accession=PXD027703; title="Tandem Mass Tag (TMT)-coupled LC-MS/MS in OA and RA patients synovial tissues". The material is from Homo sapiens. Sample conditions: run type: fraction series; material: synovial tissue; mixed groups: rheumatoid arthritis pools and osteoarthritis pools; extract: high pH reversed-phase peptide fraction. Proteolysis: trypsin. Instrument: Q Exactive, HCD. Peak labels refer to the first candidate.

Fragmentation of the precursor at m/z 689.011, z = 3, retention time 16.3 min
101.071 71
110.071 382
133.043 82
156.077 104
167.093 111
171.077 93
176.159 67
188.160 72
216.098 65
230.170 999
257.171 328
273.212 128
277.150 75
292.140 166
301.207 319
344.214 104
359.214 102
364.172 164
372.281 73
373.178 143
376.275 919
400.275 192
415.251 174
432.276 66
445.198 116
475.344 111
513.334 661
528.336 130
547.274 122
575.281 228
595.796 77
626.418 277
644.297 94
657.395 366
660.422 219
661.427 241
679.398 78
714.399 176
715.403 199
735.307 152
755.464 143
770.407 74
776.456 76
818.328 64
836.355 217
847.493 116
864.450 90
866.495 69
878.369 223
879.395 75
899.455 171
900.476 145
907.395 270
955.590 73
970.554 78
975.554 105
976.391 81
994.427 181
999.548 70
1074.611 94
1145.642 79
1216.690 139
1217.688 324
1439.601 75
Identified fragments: 376.275 y1 +K(+229.16) | 513.334 y2 +H | 257.171 y2²⁺ | 626.418 y3 +L | 755.464 y4 +E | 970.554 y6 +SQ | 344.214 b1 +(+229.16)-N | 415.251 b2 +A | 575.281 b3 +C(+57.02) | 735.307 b4 +C(+57.02) | 836.355 b5 +T | 907.395 b6 +A | 994.427 b7 +S | 1439.601 b11 | 866.495 y5-NH3 | 879.395 a6 | 101.071 imm Q | 110.071 imm H | 133.043 imm C(cam) | 230.170 whole tag
Best match: (+229.16)-NAC(+57.02)C(+57.02)TASTSQELHK(+229.16) (0.99)
Chemical formula: C78[13C]8H143N23[15N]2O29S2 | Intensity explained: 49% | Bonds covered: 12 of 13 | Observed mass: 2064.011 Da